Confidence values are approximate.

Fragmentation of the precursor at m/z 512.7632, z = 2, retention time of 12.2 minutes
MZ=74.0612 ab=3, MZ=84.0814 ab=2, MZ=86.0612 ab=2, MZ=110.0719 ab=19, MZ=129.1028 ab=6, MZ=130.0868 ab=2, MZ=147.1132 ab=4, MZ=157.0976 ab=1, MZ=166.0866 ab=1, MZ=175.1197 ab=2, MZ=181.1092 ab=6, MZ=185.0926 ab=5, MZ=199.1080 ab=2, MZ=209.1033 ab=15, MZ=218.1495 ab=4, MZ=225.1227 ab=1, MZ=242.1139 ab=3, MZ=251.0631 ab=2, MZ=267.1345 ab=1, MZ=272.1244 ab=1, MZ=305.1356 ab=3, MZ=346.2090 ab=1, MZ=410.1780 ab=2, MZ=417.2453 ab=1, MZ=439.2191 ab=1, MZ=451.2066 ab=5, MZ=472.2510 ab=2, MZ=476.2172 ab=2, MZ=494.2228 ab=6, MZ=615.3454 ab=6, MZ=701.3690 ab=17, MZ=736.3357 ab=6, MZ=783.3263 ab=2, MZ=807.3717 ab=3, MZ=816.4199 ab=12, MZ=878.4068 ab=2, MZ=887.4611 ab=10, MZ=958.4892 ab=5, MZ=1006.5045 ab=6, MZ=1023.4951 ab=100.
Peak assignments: 147.1132 = y1 | 218.1495 = y2 | 346.2090 = y4 | 417.2453 = y5 | 615.3454 = y7 | 816.4199 = y9 | 887.4611 = y10 | 209.1033 = b2 | 410.1780 = b4 | 736.3357 = b8 | 807.3717 = b9 | 878.4068 = b10 | 129.1028 = y1-18 | 130.0868 = y1-17 | 305.1356 = b3-18 | 181.1092 = a2 | 74.0612 = immonium T | 84.0814 = immonium K-17 | 110.0719 = immonium H
Interpretation: HANSPTAGAAK
Estimated confidence: high
Formula: C42H69N15O15 | Mass error: +2.0 ppm | Explained intensity: 39% | Backbone bonds with an ion: 8 of 10 | Taxon: Homo sapiens | Order not fixed by the main ion series: N3-S4, P5-T6

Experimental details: Sample: Homo sapiens. Sample conditions: extract: MHC class I immunoprecipitated peptides. No digest: the peptides were measured without adding a protease. Instrument used: orbitrap.